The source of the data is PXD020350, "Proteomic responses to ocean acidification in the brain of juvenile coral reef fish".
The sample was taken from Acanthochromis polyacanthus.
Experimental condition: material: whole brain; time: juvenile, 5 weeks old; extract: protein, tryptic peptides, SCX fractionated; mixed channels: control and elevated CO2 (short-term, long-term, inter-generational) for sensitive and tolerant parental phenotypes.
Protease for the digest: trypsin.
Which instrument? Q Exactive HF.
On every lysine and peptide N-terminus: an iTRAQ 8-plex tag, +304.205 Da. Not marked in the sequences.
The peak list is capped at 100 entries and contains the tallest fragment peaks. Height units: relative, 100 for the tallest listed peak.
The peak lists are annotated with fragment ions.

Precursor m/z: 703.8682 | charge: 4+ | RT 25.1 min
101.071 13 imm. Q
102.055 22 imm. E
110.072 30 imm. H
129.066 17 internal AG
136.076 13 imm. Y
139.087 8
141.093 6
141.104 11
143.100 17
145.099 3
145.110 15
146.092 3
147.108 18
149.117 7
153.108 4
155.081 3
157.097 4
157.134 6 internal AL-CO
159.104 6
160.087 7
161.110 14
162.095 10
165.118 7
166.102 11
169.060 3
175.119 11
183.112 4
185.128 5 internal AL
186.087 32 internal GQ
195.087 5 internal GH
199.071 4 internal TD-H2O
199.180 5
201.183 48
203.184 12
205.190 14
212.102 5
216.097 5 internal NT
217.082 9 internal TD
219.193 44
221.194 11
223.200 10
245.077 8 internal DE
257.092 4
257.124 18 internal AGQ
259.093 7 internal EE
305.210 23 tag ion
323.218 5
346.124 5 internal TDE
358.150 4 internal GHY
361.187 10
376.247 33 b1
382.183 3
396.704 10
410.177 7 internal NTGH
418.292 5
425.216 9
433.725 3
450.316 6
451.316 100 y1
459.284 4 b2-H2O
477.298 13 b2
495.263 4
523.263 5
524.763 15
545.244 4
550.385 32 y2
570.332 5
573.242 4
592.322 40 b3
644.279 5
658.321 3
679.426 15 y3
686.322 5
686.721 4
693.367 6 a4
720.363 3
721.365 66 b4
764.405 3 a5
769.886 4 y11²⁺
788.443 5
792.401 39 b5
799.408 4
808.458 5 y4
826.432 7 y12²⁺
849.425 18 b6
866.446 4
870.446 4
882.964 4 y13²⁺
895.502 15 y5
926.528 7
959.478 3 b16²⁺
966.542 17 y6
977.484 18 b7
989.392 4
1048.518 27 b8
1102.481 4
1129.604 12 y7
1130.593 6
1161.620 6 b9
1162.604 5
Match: ATDEAGQALLNTGHYASEEVK
Match confidence: 0.99
Could also be: nothing close
Calculated monoisotopic mass: 2811.4500 Da | Error: -2.2 ppm | Matched intensity: 60% | Bonds covered: 17 of 20 | Taxon: Acanthochromis polyacanthus | Order not fixed by the main ion series: N11-H14